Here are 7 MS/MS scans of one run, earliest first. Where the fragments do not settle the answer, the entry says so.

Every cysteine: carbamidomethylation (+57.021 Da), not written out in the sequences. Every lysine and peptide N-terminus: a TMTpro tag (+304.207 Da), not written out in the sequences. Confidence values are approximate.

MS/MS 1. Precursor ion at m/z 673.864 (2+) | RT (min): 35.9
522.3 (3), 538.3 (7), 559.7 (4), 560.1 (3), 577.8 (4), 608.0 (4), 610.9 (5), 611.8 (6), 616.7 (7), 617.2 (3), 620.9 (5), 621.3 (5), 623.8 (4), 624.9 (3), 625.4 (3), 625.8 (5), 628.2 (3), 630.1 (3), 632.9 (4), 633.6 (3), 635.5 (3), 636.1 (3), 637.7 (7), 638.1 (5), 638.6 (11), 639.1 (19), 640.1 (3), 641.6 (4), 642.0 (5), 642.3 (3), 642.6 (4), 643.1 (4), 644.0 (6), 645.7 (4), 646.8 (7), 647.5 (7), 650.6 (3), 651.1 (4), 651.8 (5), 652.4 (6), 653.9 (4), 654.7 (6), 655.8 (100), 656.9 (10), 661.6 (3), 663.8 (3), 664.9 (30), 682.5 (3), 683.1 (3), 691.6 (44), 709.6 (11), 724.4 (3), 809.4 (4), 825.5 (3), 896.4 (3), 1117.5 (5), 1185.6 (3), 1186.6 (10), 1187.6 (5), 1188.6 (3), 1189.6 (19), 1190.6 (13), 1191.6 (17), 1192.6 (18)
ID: GCTGESK
Match confidence: low, 50%
Other contenders: nothing close
Precursor neutral mass: 1345.713 Da
Ions assigned:
| m/z | ion |
|---|---|
| 522.3 | b2 |
| 538.3 | y2 |
| 664.9 | precursor-H2O++ |
| 724.4 | y4 |
| 809.4 | b5 |
| 825.5 | y5 |
| 896.4 | b6 |

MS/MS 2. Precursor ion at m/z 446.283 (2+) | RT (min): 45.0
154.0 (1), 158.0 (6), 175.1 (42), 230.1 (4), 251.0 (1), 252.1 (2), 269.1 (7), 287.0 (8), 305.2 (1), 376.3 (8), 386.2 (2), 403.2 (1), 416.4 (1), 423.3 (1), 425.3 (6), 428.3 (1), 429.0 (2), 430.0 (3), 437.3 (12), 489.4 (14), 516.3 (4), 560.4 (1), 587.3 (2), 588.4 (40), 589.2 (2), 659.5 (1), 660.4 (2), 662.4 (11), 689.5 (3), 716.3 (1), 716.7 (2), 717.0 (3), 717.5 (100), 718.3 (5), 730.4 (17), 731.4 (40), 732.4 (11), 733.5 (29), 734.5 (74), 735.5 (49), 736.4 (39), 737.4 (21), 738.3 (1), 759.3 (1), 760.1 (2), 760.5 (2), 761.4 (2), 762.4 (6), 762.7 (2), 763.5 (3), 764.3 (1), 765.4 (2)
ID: none found
Precursor neutral mass: 890.551 Da

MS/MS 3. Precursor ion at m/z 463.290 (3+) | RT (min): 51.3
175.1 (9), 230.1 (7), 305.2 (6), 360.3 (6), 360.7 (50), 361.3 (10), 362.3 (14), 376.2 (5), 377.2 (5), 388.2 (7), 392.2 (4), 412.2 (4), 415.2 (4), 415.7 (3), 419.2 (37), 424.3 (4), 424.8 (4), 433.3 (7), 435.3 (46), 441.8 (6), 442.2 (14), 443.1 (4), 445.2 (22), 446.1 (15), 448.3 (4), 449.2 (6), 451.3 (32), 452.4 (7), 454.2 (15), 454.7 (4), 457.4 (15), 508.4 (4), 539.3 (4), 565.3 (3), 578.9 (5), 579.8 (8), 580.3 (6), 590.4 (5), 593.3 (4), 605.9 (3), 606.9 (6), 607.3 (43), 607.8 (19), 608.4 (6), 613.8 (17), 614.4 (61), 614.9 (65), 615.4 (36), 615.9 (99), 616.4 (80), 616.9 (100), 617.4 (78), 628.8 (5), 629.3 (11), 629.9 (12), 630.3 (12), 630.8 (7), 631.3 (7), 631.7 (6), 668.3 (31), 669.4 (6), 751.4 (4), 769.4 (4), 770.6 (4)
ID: none found
Precursor neutral mass: 1386.848 Da

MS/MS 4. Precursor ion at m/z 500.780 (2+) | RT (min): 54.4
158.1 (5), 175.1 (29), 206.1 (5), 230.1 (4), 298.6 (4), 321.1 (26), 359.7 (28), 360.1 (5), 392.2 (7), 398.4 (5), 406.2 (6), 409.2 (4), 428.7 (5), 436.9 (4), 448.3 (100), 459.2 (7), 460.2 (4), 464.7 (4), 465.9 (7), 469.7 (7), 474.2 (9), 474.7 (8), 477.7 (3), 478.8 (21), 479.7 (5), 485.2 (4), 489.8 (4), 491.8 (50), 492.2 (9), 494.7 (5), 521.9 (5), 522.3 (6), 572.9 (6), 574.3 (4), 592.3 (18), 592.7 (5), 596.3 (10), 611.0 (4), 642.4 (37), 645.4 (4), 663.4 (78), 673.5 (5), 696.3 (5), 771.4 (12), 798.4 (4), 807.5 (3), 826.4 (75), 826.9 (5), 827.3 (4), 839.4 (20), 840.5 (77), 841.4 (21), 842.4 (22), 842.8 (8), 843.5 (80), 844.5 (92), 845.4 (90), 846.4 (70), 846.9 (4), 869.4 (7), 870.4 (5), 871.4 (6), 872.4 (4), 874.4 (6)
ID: unknown
Precursor neutral mass: 999.545 Da

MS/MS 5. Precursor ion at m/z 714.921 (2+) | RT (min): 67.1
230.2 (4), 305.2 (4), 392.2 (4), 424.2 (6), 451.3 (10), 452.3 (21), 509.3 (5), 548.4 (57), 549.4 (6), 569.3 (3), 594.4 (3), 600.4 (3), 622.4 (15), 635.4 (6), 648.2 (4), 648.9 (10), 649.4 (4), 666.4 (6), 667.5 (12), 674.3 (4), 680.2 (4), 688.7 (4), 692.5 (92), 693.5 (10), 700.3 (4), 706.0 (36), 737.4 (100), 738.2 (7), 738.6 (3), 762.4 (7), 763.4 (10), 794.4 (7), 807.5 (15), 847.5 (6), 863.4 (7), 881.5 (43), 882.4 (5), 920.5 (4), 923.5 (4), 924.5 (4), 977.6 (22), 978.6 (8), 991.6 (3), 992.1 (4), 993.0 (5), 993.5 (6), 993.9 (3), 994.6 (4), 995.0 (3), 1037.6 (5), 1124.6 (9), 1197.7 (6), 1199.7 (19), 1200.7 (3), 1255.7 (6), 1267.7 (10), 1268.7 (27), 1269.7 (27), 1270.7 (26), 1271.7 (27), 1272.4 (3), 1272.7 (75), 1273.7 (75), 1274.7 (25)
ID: VTMTGSPK
Match confidence: low, 50%
Other contenders: nothing close
Precursor neutral mass: 1427.827 Da
Ions assigned:
| m/z | ion |
|---|---|
| 451.3 | y1 |
| 548.4 | y2 |
| 549.4 | y2 isotope |
| 635.4 | y3 |
| 692.5 | y4 |
| 693.5 | y4 isotope |
| 706.0 | precursor-H2O++ |
| 737.4 | b4 |
| 738.2 | b4 isotope |
| 794.4 | b5 |
| 863.4 | b6-H2O |
| 881.5 | b6 |
| 882.4 | b6 isotope |
| 924.5 | y6 |

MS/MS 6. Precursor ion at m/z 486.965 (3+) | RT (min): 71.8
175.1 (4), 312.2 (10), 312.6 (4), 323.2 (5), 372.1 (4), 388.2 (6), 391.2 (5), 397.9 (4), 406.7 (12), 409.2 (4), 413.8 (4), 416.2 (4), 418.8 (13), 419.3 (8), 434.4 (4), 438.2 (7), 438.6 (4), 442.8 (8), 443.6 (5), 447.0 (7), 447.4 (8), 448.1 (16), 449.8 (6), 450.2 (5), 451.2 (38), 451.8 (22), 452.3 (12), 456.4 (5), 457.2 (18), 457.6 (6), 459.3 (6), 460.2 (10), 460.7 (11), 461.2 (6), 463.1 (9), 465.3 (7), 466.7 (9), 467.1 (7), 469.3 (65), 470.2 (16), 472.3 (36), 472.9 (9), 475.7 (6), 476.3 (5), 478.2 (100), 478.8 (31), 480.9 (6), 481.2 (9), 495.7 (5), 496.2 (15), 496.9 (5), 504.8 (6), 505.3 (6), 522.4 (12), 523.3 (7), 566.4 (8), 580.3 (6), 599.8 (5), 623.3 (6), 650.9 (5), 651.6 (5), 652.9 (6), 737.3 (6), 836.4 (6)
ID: FADVVTAK
Match confidence: high, 85%
Other contenders: nothing close
Chemical formula: C55[13C]14H113N11[15N]4O18
Theoretical neutral mass: 1457.8739 Da
Source protein: Malonyl CoA-acyl carrier protein transacylase (KY5_7335, A0A291QLL4)
Residues: 4304-4311
Precursor neutral mass: 1457.873 Da
Ions assigned:
| m/z | ion |
|---|---|
| 312.2 | y3++ |
| 418.8 | b5++ |
| 451.2 | y1 |
| 481.2 | precursor-H2O+++ |
| 522.4 | y2 |
| 623.3 | y3 |
| 737.3 | b4 |
| 836.4 | b5 |

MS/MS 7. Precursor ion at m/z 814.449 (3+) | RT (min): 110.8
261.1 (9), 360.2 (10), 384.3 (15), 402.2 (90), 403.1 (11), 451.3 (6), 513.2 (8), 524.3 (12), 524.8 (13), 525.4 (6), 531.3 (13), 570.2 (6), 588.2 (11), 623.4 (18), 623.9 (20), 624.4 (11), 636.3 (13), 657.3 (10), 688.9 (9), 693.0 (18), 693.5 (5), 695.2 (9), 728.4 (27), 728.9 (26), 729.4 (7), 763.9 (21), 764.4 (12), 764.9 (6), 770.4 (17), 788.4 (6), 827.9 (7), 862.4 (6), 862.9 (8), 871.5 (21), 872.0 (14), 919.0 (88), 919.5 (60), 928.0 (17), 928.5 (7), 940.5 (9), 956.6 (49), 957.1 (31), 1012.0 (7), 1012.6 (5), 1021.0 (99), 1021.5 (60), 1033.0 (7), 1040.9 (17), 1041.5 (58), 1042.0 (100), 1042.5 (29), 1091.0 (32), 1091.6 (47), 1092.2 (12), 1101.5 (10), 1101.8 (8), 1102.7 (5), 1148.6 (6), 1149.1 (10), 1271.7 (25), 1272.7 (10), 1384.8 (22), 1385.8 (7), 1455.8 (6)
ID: unassigned
Precursor neutral mass: 2440.325 Da

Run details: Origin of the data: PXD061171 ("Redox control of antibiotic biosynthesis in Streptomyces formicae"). The specimen is from Streptomyces formicae. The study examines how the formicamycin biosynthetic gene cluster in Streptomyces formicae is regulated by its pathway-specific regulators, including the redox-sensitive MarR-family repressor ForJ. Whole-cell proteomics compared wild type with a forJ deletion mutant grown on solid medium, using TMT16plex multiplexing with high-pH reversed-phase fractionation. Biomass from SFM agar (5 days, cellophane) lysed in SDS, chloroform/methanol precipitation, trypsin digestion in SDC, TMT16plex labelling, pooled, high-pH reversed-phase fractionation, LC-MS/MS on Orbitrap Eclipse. Experimental condition: material: whole-cell biomass; medium: SFM agar; time: 5 days growth. The enzyme used for digestion was trypsin. How were the spectra acquired? On Orbitrap Eclipse, using CID. MS2 resolution: low (0.5 m/z tolerance).